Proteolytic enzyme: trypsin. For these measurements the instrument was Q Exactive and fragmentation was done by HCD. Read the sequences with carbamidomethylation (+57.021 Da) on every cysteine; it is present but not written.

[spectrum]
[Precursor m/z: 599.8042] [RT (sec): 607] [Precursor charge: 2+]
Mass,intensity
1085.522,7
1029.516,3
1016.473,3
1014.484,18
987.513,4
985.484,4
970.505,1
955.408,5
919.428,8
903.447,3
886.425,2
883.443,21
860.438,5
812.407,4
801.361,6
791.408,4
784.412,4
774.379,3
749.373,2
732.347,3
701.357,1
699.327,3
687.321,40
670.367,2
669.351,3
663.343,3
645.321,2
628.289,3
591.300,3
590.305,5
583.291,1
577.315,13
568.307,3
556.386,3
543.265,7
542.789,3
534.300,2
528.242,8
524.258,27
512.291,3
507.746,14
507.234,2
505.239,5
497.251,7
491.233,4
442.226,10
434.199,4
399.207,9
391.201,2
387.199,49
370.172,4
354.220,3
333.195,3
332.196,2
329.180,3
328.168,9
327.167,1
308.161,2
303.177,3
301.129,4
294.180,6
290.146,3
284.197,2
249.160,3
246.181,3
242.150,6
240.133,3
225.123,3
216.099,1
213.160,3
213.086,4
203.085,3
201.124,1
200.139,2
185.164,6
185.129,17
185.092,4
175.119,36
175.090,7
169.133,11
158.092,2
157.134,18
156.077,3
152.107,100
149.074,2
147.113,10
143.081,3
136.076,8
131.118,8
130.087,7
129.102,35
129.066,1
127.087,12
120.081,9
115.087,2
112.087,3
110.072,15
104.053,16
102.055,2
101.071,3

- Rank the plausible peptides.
  1) LAMK[+68.0262]YHPDR, very strong

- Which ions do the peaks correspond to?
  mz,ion
175.119,y1
290.146,y2
387.199,y3
524.258,y4
687.321,y5
883.443,y6
442.226,y6++
1014.484,y7
507.746,y7++
1085.522,y8
543.265,y8++
185.129,b2
512.291,b4
812.407,b6
158.092,y1-NH3
370.172,y3-NH3
507.234,y4-NH3
329.180,b5-H2O++
157.134,a2
175.090,AM-CO internal
185.092,PD-CO internal
203.085,AM internal
213.086,PD internal
301.129,YH internal
328.168,MK[+68.0262] internal
399.207,AMK[+68.0262] internal
491.233,MK[+68.0262]Y internal
497.251,K[+68.0262]YH internal
628.289,MK[+68.0262]YH internal
104.053,imm M
110.072,imm H
112.087,imm R-NH3
136.076,imm Y